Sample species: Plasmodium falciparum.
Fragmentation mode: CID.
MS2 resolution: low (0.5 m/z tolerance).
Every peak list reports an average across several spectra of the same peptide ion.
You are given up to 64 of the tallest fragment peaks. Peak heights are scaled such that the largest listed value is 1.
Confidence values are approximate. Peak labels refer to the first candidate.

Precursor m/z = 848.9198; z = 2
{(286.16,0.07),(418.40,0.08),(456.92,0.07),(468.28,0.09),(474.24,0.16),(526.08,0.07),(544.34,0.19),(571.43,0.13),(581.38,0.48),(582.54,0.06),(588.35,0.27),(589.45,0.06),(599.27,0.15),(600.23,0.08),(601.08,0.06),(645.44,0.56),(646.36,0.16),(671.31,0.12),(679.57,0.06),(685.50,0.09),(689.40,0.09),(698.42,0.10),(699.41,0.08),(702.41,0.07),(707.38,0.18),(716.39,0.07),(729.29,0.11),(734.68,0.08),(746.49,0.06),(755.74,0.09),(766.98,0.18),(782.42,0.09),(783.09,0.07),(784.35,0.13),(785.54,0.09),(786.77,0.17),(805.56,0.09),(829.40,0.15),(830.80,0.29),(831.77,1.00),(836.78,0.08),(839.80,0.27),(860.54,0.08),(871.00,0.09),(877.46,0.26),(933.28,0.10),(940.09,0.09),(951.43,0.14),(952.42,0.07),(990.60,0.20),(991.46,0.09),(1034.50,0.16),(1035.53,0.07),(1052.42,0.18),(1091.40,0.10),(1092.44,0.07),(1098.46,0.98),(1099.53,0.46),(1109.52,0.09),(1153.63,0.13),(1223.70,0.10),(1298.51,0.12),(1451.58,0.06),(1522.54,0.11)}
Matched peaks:
645.44	y6
839.80	parent-18^2+
588.35	y5
877.46	y8
990.60	y9
544.34	b5
707.38	b6
474.24	y4
1034.50	b9-18
646.36	y6 13C
951.43	b8
1153.63	y10
1223.70	b11
991.46	y9 13C
1109.52	b10
689.40	b6-18
952.42	b8 13C
1035.53	b9-18 13C
746.49	y7
589.45	y5 13C
Match: DLITTYIMTGNNNAR (99%)
Modified residues: none; Calculated monoisotopic mass: 1695.8250 Da; Bond coverage: 7 of 14; Residues the ladder does not order: D1-T5, N12-R15